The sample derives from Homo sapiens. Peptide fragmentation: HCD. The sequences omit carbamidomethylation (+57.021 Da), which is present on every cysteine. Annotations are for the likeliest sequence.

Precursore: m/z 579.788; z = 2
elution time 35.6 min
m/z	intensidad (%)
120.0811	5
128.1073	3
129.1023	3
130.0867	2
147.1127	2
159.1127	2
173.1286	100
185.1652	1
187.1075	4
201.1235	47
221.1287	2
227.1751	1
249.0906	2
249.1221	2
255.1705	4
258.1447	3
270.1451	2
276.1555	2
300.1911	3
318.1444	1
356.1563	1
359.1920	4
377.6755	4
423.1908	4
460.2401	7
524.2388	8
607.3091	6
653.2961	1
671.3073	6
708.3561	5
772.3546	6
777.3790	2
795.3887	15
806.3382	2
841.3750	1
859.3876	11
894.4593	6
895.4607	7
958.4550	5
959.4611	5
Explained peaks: 120.0811 F immonium, 129.1023 y1-H2O, 130.0867 y1-NH3, 147.1127 y1, 159.1127 internal VS-CO, 173.1286 a2, 187.1075 internal VS, 201.1235 b2, 221.1287 internal TF-CO, 249.0906 internal TM[+15.9949], 249.1221 internal TF, 258.1447 y2-H2O, 276.1555 y2, 300.1911 b3, 359.1920 y3-CH4SO, 377.6755 y6-H2O^2+, 423.1908 y3, 460.2401 y4-CH4SO, 524.2388 y4, 607.3091 y5-CH4SO, 653.2961 y5-H2O, 671.3073 y5, 708.3561 y6-CH4SO, 772.3546 y6, 795.3887 y7-CH4SO, 841.3750 y7-H2O, 859.3876 y7, 894.4593 y8-CH4SO, 895.4607 y8-CH4SO M+1, 958.4550 y8, 959.4611 y8 M+1
Proposed peptide: SLVSTFTM[+15.9949]EK
Estimated probability: 99%
PTMs: oxidation on M8; Formula: C50H83N11O18S; Protein's organism: Homo sapiens; Order not shown by the fragments: S1-L2